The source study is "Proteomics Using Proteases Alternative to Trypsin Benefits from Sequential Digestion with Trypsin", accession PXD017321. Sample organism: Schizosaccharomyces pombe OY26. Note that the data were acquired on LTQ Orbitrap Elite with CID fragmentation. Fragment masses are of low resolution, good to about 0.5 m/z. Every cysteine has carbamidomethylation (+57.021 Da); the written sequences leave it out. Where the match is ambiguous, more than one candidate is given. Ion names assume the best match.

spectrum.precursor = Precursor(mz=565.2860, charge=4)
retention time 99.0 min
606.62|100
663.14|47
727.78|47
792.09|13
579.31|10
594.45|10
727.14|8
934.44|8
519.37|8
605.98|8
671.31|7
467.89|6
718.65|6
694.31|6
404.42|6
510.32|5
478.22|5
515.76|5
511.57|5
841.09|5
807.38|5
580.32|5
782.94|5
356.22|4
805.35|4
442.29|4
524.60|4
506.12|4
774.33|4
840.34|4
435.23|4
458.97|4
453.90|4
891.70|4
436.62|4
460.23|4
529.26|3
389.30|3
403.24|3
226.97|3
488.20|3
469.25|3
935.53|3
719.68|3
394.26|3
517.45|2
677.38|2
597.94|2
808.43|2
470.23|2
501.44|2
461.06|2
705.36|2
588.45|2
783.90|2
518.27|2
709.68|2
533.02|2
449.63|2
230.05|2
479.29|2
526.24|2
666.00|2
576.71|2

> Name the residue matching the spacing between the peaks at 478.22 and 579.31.
The observed gap, 101.09, agrees with the residue mass of threonine (T), 101.05.

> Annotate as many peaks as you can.
435.23 -> y3 | 694.31 -> y5 | 807.38 -> y6 | 606.62 -> y10++ | 663.14 -> y11++ | 727.78 -> y12++ | 792.09 -> y13++ | 594.45 -> y15+++ | 478.22 -> b4 | 579.31 -> b5 | 805.35 -> b7 | 934.44 -> b8 | 460.23 -> b4-H2O | 479.29 -> b4 isotope | 580.32 -> b5 isotope | 808.43 -> y6 isotope | 935.53 -> b8 isotope

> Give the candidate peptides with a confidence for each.
* TKTFTPEEISSMVLMKMRE | 99%

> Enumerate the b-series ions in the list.
b4, b5, b7 and b8.